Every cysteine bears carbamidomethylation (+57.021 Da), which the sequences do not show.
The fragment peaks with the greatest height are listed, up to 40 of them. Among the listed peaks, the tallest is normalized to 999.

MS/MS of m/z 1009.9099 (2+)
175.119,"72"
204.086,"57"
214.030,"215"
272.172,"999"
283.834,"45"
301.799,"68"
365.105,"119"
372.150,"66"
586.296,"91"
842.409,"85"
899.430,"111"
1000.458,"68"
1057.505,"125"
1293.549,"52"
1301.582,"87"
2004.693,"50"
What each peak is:
mz,ion
175.119,y1 +R
272.172,y2 +P
586.296,y5 +AQD
842.409,y8 +GAQ
899.430,y9 +G
1057.505,y11 +GT
1301.582,y13 +DE
Potential peptides: {"EEGGCGQDEGTGGAQAQDPR": 0.90}
Modified residues: only the fixed ones
Formula: C76H119N27O36S
Calculated mass: 2017.8032 Da
Matched intensity: 68%
Backbone bonds with an ion: 7 of 19
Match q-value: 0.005
Source protein: Chloride intracellular channel protein 6 (Clic6, Q8BHB9)
Residues: 62-81
Order not shown by the fragments: E1-Q7, D8-E9, G10-T11, G13-Q15, A16-D18

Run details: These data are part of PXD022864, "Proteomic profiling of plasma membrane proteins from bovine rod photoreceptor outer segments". Species listed for the study: Bos taurus and Mus musculus. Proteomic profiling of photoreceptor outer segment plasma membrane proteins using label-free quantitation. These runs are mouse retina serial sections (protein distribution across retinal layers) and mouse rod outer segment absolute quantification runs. Sample conditions: material: retina serial section; section number: 1. Digestion was done with trypsin. The measurements used Q Exactive HF as the mass spectrometer and HCD for fragmentation.